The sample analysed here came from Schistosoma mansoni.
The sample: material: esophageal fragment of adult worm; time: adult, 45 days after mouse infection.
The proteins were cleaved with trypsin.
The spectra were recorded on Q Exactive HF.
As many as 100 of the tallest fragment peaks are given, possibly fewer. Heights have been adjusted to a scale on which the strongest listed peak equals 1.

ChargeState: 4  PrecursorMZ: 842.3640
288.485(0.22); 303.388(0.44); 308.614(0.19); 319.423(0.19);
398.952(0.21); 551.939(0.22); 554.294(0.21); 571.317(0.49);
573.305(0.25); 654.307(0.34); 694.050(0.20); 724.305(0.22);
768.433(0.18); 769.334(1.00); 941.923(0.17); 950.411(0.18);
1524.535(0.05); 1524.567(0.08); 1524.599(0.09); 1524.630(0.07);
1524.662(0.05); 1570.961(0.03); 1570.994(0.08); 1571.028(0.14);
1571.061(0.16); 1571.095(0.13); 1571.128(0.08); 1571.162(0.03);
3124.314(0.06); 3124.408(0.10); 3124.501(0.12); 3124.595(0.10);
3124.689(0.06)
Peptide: VESGEYDGLVEVANIC[Carbamidomethyl]AMC[Carbamidomethyl]NDSAIDYNETK (prob. 60%)
Measured neutral mass: 3365.427 Da
Ion assignments:
* 769.334 = y6
* 654.307 = y5
* 950.411 = b9